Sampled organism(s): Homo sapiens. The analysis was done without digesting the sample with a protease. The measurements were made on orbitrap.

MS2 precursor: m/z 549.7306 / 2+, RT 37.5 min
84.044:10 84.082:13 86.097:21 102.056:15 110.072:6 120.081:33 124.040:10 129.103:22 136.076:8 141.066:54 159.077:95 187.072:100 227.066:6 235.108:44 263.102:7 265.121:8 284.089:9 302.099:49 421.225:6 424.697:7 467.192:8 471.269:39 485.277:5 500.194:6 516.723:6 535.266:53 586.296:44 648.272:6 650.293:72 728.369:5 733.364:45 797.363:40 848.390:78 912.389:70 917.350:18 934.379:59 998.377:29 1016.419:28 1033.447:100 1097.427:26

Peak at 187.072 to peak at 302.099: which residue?
Gap of 115.027 observed, consistent with residue mass 115.027 for aspartate (D).

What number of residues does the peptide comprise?
9 residues in total.

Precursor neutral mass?
1097.447 Da, where the mass equals 2 times (m/z − 1.00728).

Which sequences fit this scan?
GEDFDNRM(ox)V
Estimated confidence: 99%

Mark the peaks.
84.044 = Imm-E-H2O, 102.056 = Imm-E, 120.081 = Imm-F, 159.077 = a2, 187.072 = b2, 235.108 = DF-CO internal, 263.102 = DF internal, 265.121 = y2, 284.089 = b3-H2O, 302.099 = b3, 421.225 = y3, 471.269 = y4-CH4SO, 535.266 = y4, 586.296 = y5-CH4SO, 650.293 = y5, 733.364 = y6-CH4SO, 797.363 = y6, 848.390 = y7-CH4SO, 912.389 = y7

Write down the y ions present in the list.
y2, y3, y4, y5, y6 and y7.

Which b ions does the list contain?
b2 and b3.

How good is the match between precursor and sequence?
Error in ppm: +1.7 (calculated m/z 549.7297).